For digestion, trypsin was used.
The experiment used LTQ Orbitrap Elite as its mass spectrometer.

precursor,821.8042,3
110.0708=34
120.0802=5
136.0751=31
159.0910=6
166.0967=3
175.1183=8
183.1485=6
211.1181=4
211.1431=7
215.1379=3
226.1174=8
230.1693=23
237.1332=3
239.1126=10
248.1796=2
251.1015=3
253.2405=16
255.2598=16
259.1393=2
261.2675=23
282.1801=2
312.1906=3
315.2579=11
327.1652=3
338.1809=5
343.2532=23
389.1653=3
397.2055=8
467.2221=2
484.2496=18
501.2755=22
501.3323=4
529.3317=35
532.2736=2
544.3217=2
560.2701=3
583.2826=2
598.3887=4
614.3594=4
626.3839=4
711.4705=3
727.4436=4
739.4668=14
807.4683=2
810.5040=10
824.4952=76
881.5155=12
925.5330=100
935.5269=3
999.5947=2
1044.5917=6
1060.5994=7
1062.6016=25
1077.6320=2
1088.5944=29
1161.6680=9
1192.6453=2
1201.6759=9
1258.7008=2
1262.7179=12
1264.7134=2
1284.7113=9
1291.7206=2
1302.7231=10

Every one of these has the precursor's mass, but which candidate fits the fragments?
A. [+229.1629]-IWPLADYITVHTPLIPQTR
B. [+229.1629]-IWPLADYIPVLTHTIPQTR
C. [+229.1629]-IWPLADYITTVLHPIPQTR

A fits best.

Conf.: 0.99
Annotated peaks: 175.12 [y1], 501.28 [y4], 614.36 [y5], 727.44 [y6], 824.50 [y7], 1062.60 [y9], 1161.67 [y10], 1262.72 [y11], 343.25 [b1], 529.33 [b2], 626.38 [b3], 739.47 [b4], 810.50 [b5], 925.53 [b6], 1088.59 [b7], 1201.68 [b8], 1302.72 [b9], 259.14 [y2-NH3], 484.25 [y4-NH3], 807.47 [y7-NH3], 1044.59 [y9-H2O], 1284.71 [b9-H2O], 315.26 [a1], 501.33 [a2], 598.39 [a3], 711.47 [a4], 1060.60 [a7], 183.15 [internal PL-CO], 211.12 [internal HT-CO], 211.14 [internal PL], 215.14 [internal IT], 226.12 [internal PQ], 237.13 [internal VH], 239.11 [internal HT], 282.18 [internal PLA], 312.19 [internal TPL], 327.17 [internal PQT], 338.18 [internal TVH], 397.21 [internal PLAD], 560.27 [internal PLADY], 110.07 [H immonium], 136.08 [Y immonium], 159.09 [W immonium], 230.17 [cleaved tag]